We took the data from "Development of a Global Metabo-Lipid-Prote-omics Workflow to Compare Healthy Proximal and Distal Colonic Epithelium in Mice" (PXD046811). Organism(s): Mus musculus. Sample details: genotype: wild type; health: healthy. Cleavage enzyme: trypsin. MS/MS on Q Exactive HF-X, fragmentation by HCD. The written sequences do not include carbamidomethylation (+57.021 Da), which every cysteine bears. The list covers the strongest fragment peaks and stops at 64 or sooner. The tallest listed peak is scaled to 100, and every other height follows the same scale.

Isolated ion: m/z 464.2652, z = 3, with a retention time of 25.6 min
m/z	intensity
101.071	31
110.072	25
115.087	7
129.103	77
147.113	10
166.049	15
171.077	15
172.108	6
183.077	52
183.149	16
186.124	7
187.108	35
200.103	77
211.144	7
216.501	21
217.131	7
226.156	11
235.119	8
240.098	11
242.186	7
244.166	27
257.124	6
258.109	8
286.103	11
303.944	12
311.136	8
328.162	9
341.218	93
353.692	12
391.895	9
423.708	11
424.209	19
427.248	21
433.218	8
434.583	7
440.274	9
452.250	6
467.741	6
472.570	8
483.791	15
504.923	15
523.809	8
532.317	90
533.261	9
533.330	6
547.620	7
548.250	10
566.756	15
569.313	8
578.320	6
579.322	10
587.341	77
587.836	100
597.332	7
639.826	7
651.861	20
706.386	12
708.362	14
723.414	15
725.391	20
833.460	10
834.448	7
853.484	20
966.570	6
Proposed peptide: AQQPLKQQQPPK (0.99)
Monoisotopic mass: 1389.7728 Da | Precursor error: +0.7 ppm | Matched intensity: 62% | Backbone bonds with an ion: 9 of 11 | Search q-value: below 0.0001 | From protein: Chromogranin-A (Chga, P26339) | Residues: 91-102 | Measured neutral mass: 1389.774 Da | Residues whose order the peaks leave open: A1-Q2
Peaks accounted for:
101.071	31	immonium Q
110.072	25	n/a
115.087	7	n/a
129.103	77	y1-H2O
147.113	10	y1
166.049	15	n/a
171.077	15	n/a
172.108	6	a2
183.077	52	b2-NH3
183.149	16	int. PL-CO
186.124	7	n/a
187.108	35	n/a
200.103	77	b2
211.144	7	int. PL
216.501	21	n/a
217.131	7	n/a
226.156	11	y2-H2O
235.119	8	n/a
240.098	11	n/a
242.186	7	int. LK
244.166	27	y2
257.124	6	int. QQ
258.109	8	n/a
286.103	11	n/a
303.944	12	n/a
311.136	8	b3-NH3
328.162	9	b3
341.218	93	y3
353.692	12	n/a
391.895	9	n/a
423.708	11	n/a
424.209	19	n/a
427.248	21	y7(2+)
433.218	8	n/a
434.583	7	n/a
440.274	9	n/a
452.250	6	y4-NH3
467.741	6	n/a
472.570	8	n/a
483.791	15	y8(2+)
504.923	15	n/a
523.809	8	y9-NH3(2+)
532.317	90	y9(2+)
533.261	9	n/a
533.330	6	n/a
547.620	7	n/a
548.250	10	n/a
566.756	15	n/a
569.313	8	n/a
578.320	6	n/a
579.322	10	n/a
587.341	77	n/a
587.836	100	y10-NH3(2+)
597.332	7	y5
639.826	7	n/a
651.861	20	y11-NH3(2+)
706.386	12	n/a
708.362	14	y6-NH3
723.414	15	int. PLKQQQ
725.391	20	y6
833.460	10	n/a
834.448	7	n/a
853.484	20	y7
966.570	6	y8